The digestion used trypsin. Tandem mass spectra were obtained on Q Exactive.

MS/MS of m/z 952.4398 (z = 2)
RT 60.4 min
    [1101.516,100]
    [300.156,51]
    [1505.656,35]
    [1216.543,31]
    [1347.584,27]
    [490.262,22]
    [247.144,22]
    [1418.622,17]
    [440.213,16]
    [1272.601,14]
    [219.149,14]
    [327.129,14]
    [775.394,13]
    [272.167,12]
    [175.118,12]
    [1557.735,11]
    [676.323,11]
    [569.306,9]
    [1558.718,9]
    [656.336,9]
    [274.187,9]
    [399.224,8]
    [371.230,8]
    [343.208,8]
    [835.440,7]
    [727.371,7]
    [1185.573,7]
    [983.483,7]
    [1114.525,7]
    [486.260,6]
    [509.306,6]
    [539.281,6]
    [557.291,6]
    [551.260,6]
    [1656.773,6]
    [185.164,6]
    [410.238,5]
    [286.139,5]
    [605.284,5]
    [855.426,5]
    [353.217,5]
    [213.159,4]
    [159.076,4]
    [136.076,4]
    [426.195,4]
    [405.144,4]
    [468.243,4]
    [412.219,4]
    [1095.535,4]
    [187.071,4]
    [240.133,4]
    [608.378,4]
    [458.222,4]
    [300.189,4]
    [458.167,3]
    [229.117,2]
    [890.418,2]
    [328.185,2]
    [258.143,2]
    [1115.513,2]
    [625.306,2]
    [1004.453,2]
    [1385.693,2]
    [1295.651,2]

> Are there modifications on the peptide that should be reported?
No, none.

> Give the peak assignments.
y1+ 175.118
y2+ 274.187
y4+ 490.262
y5+ 605.284
y6+ 676.323
y7+ 775.394
y8+ 890.418
y9+ 1004.453
y10+ 1101.516
y10++ 551.260
y11+ 1216.543
y12+ 1347.584
y13+ 1418.622
y14+ 1505.656
b2+ 187.071
b3+ 300.156
b4+ 399.224
b5+ 486.260
b6+ 557.291
b5-H2O+ 468.243
b6-H2O+ 539.281
a2+ 159.076
a4+ 371.230
int. LV-CO 185.164
int. LV 213.159
int. DL 229.117
int. VSA-H2O 240.133
int. VSA 258.143
int. DVA 286.139
int. DPN 327.129
int. DLV 328.185
int. SAMD 405.144
int. PNDV 426.195
int. MDPN 458.167

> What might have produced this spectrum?
ADLVSAMDPNDVADSEVR - 0.99

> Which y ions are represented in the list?
y1, y2, y4, y5, y6, y7, y8, y9, y10, y11, y12, y13 and y14.

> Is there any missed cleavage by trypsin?
None were missed.